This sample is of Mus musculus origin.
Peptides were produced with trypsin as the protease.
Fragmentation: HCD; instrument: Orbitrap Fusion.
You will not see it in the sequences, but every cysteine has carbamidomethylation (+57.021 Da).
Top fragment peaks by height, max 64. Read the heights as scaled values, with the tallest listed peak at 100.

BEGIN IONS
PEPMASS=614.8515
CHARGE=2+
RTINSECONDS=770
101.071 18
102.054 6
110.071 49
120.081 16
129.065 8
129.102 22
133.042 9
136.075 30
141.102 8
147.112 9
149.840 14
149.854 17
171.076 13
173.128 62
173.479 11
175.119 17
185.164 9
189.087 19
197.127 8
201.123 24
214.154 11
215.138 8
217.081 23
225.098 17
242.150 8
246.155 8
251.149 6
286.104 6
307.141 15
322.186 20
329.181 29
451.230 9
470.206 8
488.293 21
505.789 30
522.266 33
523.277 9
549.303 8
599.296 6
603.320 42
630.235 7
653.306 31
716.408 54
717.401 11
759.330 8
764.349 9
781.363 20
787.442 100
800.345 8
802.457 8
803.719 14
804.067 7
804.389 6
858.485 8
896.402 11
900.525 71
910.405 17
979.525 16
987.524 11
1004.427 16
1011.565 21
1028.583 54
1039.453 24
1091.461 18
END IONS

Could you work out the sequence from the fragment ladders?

Taking the precursor at m/z 614.8515 with its charge of 2+, we get a neutral mass of 1227.688 Da.

Start at 19.018 (water plus a proton) and follow the y series from the C-terminus:
y1 175.119: +156.101 = R
y2 246.155: +71.036 = A
y? 488.293: +242.138 = a gap, perhaps E + L/I, or K + N
y? 603.320: +115.027 = D
y? 716.408: +113.088 = L/I
y? 787.442: +71.034 = A
y? 900.525: +113.083 = L/I
y? 1028.583: +128.058 = Q
Subtract the last y ion from the whole peptide (MH+): 200.11 = a gap, perhaps L/I + S, or T + V

The b series goes from the N-terminus, and its starting value is a proton (1.007):
b2 201.123: +200.116 = a gap, perhaps L/I + S, or T + V
b3 329.181: +128.058 = Q

Combined: (200.116 Da)QLALD(242.138 Da)AR. These steps give only the mass of each gap. Mass does not tell L from I, so L stands for either.

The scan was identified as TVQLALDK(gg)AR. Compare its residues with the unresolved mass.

200.116 Da is TV, whose residues add up to 200.116.
242.138 Da is K(gg), whose residues add up to 242.138.
Total: 1227.694 Da calculated, 1227.688 Da from the precursor.

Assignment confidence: confident, 99%
Matched peaks: y1 (175.12) | y2 (246.16) | y3 (488.29) | y4 (603.32) | y5 (716.41) | y6 (787.44) | y7 (900.53) | y8 (1028.58) | b2 (201.12) | b3 (329.18) | y8-NH3 (1011.57) | y8-H2O++ (505.79) | a2 (173.13) | int(QL-CO) (214.15) | int(QL) (242.15) | imm(Q) (101.07)